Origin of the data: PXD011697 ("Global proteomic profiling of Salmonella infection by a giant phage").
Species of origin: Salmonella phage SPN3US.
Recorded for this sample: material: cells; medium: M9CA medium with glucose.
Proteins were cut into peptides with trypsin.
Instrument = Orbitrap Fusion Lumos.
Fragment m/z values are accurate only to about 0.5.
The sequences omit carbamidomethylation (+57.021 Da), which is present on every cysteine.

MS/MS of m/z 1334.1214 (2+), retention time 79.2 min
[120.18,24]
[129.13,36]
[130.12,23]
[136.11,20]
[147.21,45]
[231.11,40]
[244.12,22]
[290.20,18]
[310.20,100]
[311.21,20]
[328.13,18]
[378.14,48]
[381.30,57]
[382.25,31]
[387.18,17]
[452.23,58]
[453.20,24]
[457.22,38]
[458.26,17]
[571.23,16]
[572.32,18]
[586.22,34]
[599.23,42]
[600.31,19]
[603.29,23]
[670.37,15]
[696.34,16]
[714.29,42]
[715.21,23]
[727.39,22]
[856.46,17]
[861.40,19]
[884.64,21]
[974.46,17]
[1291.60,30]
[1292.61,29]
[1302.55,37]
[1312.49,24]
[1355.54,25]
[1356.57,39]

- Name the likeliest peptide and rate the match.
  TEFLFM[Oxidation]DRDALPTEEEQFAAYK
Certainty: 0.99

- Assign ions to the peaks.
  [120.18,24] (Imm-F)
[129.13,36] (y1-H2O+)
[130.12,23] (none)
[136.11,20] (Imm-Y)
[147.21,45] (y1+)
[231.11,40] (b2+)
[244.12,22] (none)
[290.20,18] (none)
[310.20,100] (y2+)
[311.21,20] (none)
[328.13,18] (none)
[378.14,48] (b3+)
[381.30,57] (y3+)
[382.25,31] (none)
[387.18,17] (none)
[452.23,58] (y4+)
[453.20,24] (y4+ iso1)
[457.22,38] (none)
[458.26,17] (none)
[571.23,16] (none)
[572.32,18] (none)
[586.22,34] (none)
[599.23,42] (y5+)
[600.31,19] (y5+ iso1)
[603.29,23] (none)
[670.37,15] (none)
[696.34,16] (none)
[714.29,42] (none)
[715.21,23] (none)
[727.39,22] (y6+)
[856.46,17] (y7+)
[861.40,19] (none)
[884.64,21] (y15++)
[974.46,17] (none)
[1291.60,30] (none)
[1292.61,29] (none)
[1302.55,37] (none)
[1312.49,24] (y11+)
[1355.54,25] (b11+)
[1356.57,39] (none)

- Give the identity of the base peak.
  The m/z 310.20 peak is y2+, meaning the last 2 residues (YK), charge 1+.

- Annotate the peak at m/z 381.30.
  The ion at m/z 381.30 is y3+, corresponding to the last 3 residues (AYK), charge 1+.

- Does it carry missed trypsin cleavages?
  Cleavage did not occur after R8; the total is 1.